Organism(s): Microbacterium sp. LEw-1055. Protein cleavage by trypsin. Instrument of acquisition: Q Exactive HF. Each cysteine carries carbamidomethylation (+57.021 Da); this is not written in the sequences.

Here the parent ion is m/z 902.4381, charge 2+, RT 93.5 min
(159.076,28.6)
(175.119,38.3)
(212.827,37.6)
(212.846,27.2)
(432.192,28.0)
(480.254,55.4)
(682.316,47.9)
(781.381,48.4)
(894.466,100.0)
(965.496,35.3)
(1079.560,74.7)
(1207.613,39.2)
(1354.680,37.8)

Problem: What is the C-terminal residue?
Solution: Arginine (R).

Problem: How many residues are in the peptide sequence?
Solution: Residue count: 17.

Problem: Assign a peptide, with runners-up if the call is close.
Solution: SAGSFFQNAIVSDSFAR 99%

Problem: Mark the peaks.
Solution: 159.076 is b2, 175.119 is y1, 432.192 is b5-H2O, 480.254 is y4, 682.316 is y6, 781.381 is y7, 894.466 is y8, 965.496 is y9, 1079.560 is y10, 1207.613 is y11, 1354.680 is y12

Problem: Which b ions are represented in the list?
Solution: b2.

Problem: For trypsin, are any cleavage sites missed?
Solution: No missed cleavages.

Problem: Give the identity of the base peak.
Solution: The ion y8 gives the peak at m/z 894.466; it corresponds to the last 8 residues (IVSDSFAR), charge 1+.

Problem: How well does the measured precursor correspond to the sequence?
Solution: Theoretical m/z = 902.4367, thus error = +1.6 ppm.